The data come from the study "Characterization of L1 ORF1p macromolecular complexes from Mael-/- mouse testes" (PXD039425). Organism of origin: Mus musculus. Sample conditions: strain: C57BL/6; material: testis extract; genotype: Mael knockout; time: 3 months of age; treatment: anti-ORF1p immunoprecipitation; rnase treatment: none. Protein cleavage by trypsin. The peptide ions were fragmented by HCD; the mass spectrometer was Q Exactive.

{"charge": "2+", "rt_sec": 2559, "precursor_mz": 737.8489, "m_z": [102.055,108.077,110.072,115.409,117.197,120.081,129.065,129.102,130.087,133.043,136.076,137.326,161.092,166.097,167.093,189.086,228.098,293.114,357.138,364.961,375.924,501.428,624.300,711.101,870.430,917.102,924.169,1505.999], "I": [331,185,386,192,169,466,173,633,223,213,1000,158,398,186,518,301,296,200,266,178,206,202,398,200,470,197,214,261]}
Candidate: TSGEMVFVYENAK 0.90
Modifications: none
Error: +1.5 ppm
Explained intensity: 58%
Bond coverage: 3 of 12
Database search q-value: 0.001
From protein: BTB/POZ domain-containing protein 10 (Btbd10, Q80X66)
Location: 145-157
Measured neutral mass: 1473.683 Da
Interpreted peaks:
* 136.076 = imm(Y)
* 129.102 = y1-H2O
* 870.430 = y7
* 120.081 = imm(F)
* 161.092 = a2
* 624.300 = y5
* 102.055 = imm(E)
* 189.086 = b2
* 228.098 = b3-H2O
* 357.138 = b4-H2O
* 130.087 = y1-NH3
* 293.114 = internal YE